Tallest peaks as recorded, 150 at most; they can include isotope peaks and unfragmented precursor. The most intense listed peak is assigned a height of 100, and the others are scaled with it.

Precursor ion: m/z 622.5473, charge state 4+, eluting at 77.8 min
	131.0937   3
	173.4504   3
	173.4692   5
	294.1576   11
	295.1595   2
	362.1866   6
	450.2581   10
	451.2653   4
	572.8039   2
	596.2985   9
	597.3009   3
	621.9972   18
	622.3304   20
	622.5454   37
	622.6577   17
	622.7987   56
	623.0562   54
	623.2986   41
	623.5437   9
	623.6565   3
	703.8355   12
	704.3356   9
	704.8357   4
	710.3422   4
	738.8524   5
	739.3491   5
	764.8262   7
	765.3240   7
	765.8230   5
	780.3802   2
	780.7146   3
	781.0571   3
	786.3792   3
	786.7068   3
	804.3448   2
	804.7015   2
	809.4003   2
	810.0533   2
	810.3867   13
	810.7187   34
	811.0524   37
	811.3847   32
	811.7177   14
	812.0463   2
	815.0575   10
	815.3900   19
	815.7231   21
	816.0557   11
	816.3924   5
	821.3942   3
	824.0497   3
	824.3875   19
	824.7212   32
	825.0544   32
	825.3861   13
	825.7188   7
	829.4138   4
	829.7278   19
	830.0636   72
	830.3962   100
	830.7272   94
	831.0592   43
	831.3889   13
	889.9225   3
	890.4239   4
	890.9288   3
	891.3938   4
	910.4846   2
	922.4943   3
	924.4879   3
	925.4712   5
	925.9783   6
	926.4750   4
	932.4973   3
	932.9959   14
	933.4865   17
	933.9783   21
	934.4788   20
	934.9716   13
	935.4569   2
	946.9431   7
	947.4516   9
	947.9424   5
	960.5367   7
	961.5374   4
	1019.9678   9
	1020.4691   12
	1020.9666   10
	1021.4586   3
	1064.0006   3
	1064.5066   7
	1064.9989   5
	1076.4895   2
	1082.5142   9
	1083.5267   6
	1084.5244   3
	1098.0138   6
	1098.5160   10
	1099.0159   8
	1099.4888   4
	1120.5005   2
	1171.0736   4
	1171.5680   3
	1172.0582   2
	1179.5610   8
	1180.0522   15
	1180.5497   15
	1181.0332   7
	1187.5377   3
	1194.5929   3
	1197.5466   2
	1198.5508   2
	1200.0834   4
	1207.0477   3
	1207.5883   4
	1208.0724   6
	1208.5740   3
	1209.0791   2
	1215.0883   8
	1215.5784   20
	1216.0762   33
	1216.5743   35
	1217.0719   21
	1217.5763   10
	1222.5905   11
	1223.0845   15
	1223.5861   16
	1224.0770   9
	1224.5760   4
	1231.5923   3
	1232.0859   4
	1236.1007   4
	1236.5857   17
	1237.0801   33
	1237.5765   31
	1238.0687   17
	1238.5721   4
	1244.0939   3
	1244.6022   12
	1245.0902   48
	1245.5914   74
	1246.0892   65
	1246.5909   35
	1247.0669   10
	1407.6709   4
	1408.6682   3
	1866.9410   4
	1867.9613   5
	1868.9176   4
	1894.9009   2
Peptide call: NMVHPNVIC[Carbamidomethyl]DGC[Carbamidomethyl]NGPVVGTRYK [99%]
Formula: C104H167N33O32S3 | Theoretical neutral mass: 2486.1617 Da | Precursor mass error: -0.6 ppm | Cleavages seen: 13 of 21 | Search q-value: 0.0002 | Species: Mus musculus | Stretches of unproven order: M2-V3, H4-P5, G11-N13, G14-V16, V17-T19
Ions assigned: 131.0937 is z1 | 294.1576 is z2 | 450.2581 is z3 | 960.5367 is z9 | 703.8355 is z13(2+) | 889.9225 is z16(2+) | 946.9431 is z17(2+) | 1064.0006 is z19(2+) | 786.3792 is z21(3+) | 362.1866 is c3 | 596.2985 is c5 | 710.3422 is c6 | 809.4003 is c7 | 922.4943 is c8 | 1082.5142 is c9 | 1197.5466 is c10 | 764.8262 is c13(2+) | 891.3938 is c16(2+) | 1019.9678 is c19(2+) | 1098.0138 is c20(2+) | 1179.5610 is c21(2+) | 451.2653 is z3+1 | 1407.6709 is z13+1 | 622.5454 is prec(4+) | 829.7278 is prec(3+) | 1244.0939 is prec(2+) | 295.1595 is z2 13C | 597.3009 is c5 13C | 622.7987 is prec(4+) 13C | 704.3356 is z13(2+) 13C | 704.8357 is z13(2+) 13C2 | 765.3240 is c13(2+) 13C | 765.8230 is c13(2+) 13C2 | 786.7068 is z21(3+) 13C | 890.4239 is z16(2+) 13C | 890.9288 is z16(2+) 13C2 | 947.4516 is z17(2+) 13C | 961.5374 is z9 13C | 1020.4691 is c19(2+) 13C | 1020.9666 is c19(2+) 13C2 | 1064.5066 is z19(2+) 13C | 1064.9989 is z19(2+) 13C2 | 1083.5267 is c9 13C | 1084.5244 is c9 13C2 | 1098.5160 is c20(2+) 13C | 1099.0159 is c20(2+) 13C2 | 1198.5508 is c10 13C | 1408.6682 is z13+1 13C

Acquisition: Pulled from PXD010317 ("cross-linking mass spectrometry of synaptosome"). Species of origin: Mus musculus. Sample conditions: run type: fraction series; strain: C57BL/6; material: hippocampus; extract: synaptosome fraction; treatment: DSSO cross-linking; fraction: SCX fraction 19. Protease: trypsin. The peptide ions were fragmented by ETD; the mass spectrometer was LTQ Orbitrap Elite.